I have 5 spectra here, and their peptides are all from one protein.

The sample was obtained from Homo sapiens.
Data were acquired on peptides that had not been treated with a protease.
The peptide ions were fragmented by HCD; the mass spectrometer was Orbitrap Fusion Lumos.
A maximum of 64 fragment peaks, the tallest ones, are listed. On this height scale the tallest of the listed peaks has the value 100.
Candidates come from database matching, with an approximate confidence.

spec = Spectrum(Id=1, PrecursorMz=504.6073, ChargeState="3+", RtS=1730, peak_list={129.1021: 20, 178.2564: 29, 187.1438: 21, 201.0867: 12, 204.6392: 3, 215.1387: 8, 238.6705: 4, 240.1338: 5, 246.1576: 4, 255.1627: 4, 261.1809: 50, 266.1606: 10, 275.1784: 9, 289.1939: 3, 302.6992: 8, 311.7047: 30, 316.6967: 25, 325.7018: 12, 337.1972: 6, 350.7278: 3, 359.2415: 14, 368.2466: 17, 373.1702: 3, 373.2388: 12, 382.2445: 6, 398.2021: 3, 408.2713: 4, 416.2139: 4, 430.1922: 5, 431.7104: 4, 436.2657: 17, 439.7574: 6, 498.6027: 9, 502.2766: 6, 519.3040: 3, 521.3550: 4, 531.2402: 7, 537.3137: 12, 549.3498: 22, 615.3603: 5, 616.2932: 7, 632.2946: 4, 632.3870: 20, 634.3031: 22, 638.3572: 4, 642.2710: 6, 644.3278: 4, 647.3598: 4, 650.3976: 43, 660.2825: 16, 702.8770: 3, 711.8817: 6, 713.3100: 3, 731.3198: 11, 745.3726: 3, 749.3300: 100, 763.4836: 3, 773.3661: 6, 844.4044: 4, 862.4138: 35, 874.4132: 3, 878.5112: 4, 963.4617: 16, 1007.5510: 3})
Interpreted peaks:
634.3031 → y6
749.3300 → y7
862.4138 → y8
431.7104 → y8²⁺
963.4617 → y9
266.1606 → b2
337.1972 → b3
436.2657 → b4
549.3498 → b5
275.1784 → b5²⁺
650.3976 → b6
325.7018 → b6²⁺
763.4836 → b7
382.2445 → b7²⁺
878.5112 → b8
439.7574 → b8²⁺
1007.5510 → b9
647.3598 → b12²⁺
711.8817 → b13²⁺
201.0867 → y2-H2O
616.2932 → y6-H2O
731.3198 → y7-H2O
844.4044 → y8-H2O
632.3870 → b6-H2O
316.6967 → b6-H2O²⁺
373.2388 → b7-H2O²⁺
638.3572 → b12-H2O²⁺
702.8770 → b13-H2O²⁺
408.2713 → a4
521.3550 → a5
498.6027 → precursor-H2O³⁺
187.1438 → LT-CO internal
215.1387 → LT internal
373.1702 → DEK internal
416.2139 → EKGT internal
430.1922 → DEKG internal
Candidates:
#1 HKAVLTIDEKGTEA	99%

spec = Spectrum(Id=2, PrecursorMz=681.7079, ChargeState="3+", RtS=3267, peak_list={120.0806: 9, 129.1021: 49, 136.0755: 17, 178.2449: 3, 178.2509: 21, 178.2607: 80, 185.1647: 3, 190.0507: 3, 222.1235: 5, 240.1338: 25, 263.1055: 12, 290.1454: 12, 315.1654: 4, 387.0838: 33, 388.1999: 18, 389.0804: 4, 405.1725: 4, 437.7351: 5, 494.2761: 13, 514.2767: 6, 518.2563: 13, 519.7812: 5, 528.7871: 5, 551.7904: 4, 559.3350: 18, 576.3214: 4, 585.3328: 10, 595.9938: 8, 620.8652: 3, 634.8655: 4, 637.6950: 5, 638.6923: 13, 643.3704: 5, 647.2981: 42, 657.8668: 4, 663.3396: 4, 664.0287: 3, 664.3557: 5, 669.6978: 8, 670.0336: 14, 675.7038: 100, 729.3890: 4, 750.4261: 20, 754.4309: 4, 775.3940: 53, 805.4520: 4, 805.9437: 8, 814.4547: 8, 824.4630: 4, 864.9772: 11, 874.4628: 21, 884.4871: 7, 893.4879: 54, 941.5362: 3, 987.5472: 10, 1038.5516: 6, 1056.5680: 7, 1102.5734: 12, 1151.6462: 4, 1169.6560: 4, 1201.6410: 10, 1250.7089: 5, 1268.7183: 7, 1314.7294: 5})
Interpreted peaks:
290.1454 → y2
405.1725 → y3
518.2563 → y4
647.2981 → y5
775.3940 → y6
388.1999 → y6²⁺
874.4628 → y7
437.7351 → y7²⁺
987.5472 → y8
494.2761 → y8²⁺
1102.5734 → y9
551.7904 → y9²⁺
1201.6410 → y10
1314.7294 → y11
657.8668 → y11²⁺
750.4261 → y13²⁺
814.4547 → y14²⁺
864.9772 → y15²⁺
893.4879 → y16²⁺
595.9938 → y16³⁺
638.6923 → y17³⁺
315.1654 → b3
729.3890 → b7
941.5362 → b9
1056.5680 → b10
528.7871 → b10²⁺
1169.6560 → b11
585.3328 → b11²⁺
1268.7183 → b12
634.8655 → b12²⁺
805.4520 → y14-H2O²⁺
805.9437 → y14-NH3²⁺
884.4871 → y16-H2O²⁺
240.1338 → b2-H2O
824.4630 → b8-H2O
1038.5516 → b10-H2O
519.7812 → b10-H2O²⁺
1151.6462 → b11-H2O
576.3214 → b11-H2O²⁺
1250.7089 → b12-H2O
754.4309 → b14-H2O²⁺
675.7038 → precursor-H2O³⁺
Candidates:
#1 EKGTQGKIVDLVKELDRD	99%

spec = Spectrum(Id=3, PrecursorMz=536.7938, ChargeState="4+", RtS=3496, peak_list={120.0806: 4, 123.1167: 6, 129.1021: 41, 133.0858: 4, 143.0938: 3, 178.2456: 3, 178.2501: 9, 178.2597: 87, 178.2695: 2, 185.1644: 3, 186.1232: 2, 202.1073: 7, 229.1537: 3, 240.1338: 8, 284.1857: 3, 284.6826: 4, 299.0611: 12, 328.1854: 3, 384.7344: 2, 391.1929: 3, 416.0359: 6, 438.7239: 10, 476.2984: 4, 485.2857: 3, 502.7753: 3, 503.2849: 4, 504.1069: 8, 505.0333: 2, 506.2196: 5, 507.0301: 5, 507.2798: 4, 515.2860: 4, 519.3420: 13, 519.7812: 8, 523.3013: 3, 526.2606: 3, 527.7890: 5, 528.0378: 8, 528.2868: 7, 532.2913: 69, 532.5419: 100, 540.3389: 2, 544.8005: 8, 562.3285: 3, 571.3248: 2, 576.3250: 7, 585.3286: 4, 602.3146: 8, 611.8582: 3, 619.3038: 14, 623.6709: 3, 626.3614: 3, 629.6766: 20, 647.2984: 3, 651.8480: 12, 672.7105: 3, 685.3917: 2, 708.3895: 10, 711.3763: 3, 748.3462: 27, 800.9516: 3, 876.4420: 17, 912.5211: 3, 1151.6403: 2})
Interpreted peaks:
391.1929 → y3
506.2196 → y4
619.3038 → y5
748.3462 → y6
876.4420 → y7
438.7239 → y7²⁺
544.8005 → y9²⁺
602.3146 → y10²⁺
651.8480 → y11²⁺
708.3895 → y12²⁺
800.9516 → y14²⁺
629.6766 → y17³⁺
585.3286 → b11²⁺
240.1338 → b2-H2O
526.2606 → b5-H2O
711.3763 → b7-H2O
519.7812 → b10-H2O²⁺
1151.6403 → b11-H2O
576.3250 → b11-H2O²⁺
532.2913 → precursor-H2O⁴⁺
532.5419 → precursor-NH3⁴⁺
186.1232 → KG internal
328.1854 → IVD internal
Candidates:
#1 EKGTQGKIVDLVKELDRDT	99%

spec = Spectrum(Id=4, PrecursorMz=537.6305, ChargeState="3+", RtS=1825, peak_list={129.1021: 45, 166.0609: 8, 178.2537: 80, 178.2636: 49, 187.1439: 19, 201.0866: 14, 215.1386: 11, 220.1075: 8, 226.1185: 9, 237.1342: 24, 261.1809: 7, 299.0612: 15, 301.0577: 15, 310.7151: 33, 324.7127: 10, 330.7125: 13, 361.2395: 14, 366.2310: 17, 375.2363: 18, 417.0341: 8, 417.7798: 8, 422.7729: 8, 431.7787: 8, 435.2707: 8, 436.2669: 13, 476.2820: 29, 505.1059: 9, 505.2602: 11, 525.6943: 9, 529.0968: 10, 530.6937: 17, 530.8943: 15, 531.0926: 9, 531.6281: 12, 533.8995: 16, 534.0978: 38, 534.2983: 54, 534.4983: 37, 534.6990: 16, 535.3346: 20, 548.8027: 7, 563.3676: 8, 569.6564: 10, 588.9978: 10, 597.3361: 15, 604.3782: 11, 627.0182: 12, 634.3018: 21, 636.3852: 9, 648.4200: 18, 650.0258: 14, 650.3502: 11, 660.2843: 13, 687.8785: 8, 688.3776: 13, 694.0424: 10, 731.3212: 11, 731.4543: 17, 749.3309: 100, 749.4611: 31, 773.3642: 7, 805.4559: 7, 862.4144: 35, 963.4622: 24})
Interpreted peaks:
505.2602 → y5
634.3018 → y6
749.3309 → y7
862.4144 → y8
963.4622 → y9
687.8785 → y13²⁺
237.1342 → b2
436.2669 → b4
535.3346 → b5
648.4200 → b6
324.7127 → b6²⁺
749.4611 → b7
375.2363 → b7²⁺
431.7787 → b8²⁺
201.0866 → y2-H2O
731.3212 → y7-H2O
731.4543 → b7-H2O
366.2310 → b7-H2O²⁺
422.7729 → b8-H2O²⁺
688.3776 → b13-NH3²⁺
531.6281 → precursor-H2O³⁺
Candidates:
#1 VHKAVLTIDEKGTEA	99%

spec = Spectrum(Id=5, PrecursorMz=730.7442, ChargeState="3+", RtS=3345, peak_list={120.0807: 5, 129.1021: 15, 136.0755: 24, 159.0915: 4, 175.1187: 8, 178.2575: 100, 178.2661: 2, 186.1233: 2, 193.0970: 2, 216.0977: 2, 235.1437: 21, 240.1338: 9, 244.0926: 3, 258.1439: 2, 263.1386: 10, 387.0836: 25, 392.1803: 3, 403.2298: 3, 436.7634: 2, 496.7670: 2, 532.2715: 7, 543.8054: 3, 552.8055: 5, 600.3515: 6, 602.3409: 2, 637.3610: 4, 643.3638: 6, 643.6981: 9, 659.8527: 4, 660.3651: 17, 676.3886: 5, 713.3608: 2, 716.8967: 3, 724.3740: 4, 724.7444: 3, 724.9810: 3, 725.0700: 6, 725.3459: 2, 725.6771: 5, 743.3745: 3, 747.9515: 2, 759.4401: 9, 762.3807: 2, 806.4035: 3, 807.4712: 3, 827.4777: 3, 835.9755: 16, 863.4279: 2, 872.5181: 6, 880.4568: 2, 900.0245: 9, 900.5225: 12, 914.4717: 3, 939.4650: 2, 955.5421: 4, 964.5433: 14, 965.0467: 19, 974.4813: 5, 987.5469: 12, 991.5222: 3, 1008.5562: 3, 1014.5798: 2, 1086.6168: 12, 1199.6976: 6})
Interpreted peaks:
175.1187 → y1
403.2298 → y3
532.2715 → y4
660.3651 → y5
759.4401 → y6
872.5181 → y7
436.7634 → y7²⁺
987.5469 → y8
1086.6168 → y9
543.8054 → y9²⁺
1199.6976 → y10
600.3515 → y10²⁺
807.4712 → y14²⁺
835.9755 → y15²⁺
900.0245 → y16²⁺
964.5433 → y17²⁺
643.3638 → y17³⁺
676.3886 → y18³⁺
263.1386 → b2
392.1803 → b3
806.4035 → b7
863.4279 → b8
991.5222 → b9
552.8055 → b10²⁺
602.3409 → b11²⁺
659.8527 → b12²⁺
1008.5562 → b18²⁺
955.5421 → y17-H2O²⁺
235.1437 → a2
724.7444 → precursor-H2O³⁺
725.0700 → precursor-NH3³⁺
186.1233 → KG internal
240.1338 → EK-H2O internal
258.1439 → EK internal
136.0755 → Imm-Y
643.6981 → y17³⁺ iso1
900.5225 → y16²⁺ iso1
965.0467 → y17²⁺ iso1
Candidates:
#1 YVEKGTQGKIVDLVKELDR	99%

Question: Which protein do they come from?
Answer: Alpha-1-antitrypsin (SERPINA1, P01009).

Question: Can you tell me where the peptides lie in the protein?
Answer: YVEKGTQGKIVDLVKELDR (184-202), EKGTQGKIVDLVKELDRD (186-203), EKGTQGKIVDLVKELDRDT (186-204), VHKAVLTIDEKGTEA (357-371), HKAVLTIDEKGTEA (358-371).

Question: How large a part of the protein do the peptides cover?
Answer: They cover 9% of the protein, 36 of its 418 residues.